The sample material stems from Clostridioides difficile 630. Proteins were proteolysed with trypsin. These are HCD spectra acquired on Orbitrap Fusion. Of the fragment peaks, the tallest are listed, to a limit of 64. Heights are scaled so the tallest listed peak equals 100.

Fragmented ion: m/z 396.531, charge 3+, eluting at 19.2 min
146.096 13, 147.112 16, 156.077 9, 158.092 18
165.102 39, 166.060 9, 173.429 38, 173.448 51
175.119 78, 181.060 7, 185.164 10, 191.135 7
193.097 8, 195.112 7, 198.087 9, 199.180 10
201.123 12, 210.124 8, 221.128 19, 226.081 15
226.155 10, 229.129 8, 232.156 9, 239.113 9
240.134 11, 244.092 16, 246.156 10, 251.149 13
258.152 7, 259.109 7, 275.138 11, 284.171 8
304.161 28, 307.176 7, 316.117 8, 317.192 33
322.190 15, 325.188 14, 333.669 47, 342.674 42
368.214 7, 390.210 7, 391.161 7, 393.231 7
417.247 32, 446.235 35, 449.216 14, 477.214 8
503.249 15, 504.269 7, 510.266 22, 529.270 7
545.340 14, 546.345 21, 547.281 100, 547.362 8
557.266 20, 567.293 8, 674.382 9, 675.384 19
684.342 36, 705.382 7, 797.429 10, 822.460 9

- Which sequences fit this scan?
  FQDIHTEAAR, secure, 99%

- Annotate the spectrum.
  175.119	y1
246.156	y2
317.192	y3
446.235	y4
547.281	y5
684.342	y6
342.674	y6²⁺
797.429	y7
391.161	b3
158.092	y1-NH3
229.129	y2-NH3
529.270	y5-H2O
333.669	y6-H2O²⁺
390.210	y7-H2O²⁺
259.109	b2-NH3

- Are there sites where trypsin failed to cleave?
  None present.

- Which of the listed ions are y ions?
  y1, y2, y3, y4, y5, y6 and y7.